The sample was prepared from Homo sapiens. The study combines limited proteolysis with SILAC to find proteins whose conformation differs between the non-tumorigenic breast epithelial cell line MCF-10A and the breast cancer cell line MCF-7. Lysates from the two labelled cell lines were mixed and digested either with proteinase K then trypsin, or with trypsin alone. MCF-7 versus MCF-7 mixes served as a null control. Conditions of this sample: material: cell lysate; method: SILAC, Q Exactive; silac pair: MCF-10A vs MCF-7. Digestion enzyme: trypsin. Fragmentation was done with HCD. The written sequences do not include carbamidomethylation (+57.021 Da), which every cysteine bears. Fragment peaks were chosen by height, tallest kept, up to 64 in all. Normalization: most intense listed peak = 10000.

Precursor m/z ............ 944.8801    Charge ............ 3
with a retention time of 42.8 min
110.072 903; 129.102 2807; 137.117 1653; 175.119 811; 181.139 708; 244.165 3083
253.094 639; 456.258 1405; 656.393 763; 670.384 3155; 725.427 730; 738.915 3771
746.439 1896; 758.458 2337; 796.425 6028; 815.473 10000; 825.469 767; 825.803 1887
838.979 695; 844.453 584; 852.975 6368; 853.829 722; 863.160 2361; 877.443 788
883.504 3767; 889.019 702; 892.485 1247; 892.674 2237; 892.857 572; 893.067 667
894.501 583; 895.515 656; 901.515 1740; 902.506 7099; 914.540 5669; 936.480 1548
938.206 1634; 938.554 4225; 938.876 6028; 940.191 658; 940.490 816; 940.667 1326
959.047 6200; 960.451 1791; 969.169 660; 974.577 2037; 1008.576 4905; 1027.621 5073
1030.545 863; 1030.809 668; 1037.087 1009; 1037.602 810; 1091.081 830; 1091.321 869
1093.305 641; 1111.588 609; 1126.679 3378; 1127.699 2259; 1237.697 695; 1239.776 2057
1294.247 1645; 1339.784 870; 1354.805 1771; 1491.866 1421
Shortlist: {"ALRDAKMDKAKIHDIVLVGGSTRIPK": "90%"}
Calculated mass: 2831.6168 Da
Mass error: +0.6 ppm
Matched intensity: 39%
Bond coverage: 11 of 25
Taxon: Homo sapiens
Observed mass: 2831.618 Da
Stretches of unproven order: A1-L2, R3-D4, A5-I12, G20-I24, P25-K26
Marked peaks:
110.072 903 (imm H); 129.102 2807 (y1-18); 137.117 1653 (?); 175.119 811 (?); 181.139 708 (?); 244.165 3083 (y2)
253.094 639 (?); 456.258 1405 (b4); 656.393 763 (?); 670.384 3155 (?); 725.427 730 (?); 738.915 3771 (?)
746.439 1896 (y14^2+); 758.458 2337 (y7); 796.425 6028 (?); 815.473 10000 (y8); 825.469 767 (?); 825.803 1887 (?)
838.979 695 (?); 844.453 584 (?); 852.975 6368 (?); 853.829 722 (?); 863.160 2361 (?); 877.443 788 (?)
883.504 3767 (y24^3+); 889.019 702 (?); 892.485 1247 (?); 892.674 2237 (?); 892.857 572 (?); 893.067 667 (?)
894.501 583 (b16-18^2+); 895.515 656 (?); 901.515 1740 (?); 902.506 7099 (?); 914.540 5669 (y9); 936.480 1548 (?)
938.206 1634 (?); 938.554 4225 (?); 938.876 6028 (p-18^3+); 940.191 658 (?); 940.490 816 (?); 940.667 1326 (?)
959.047 6200 (?); 960.451 1791 (?); 969.169 660 (?); 974.577 2037 (?); 1008.576 4905 (?); 1027.621 5073 (y10)
1030.545 863 (?); 1030.809 668 (?); 1037.087 1009 (?); 1037.602 810 (?); 1091.081 830 (?); 1091.321 869 (?)
1093.305 641 (?); 1111.588 609 (?); 1126.679 3378 (y11); 1127.699 2259 (?); 1237.697 695 (y23-18^2+); 1239.776 2057 (y12)
1294.247 1645 (?); 1339.784 870 (?); 1354.805 1771 (y13); 1491.866 1421 (y14)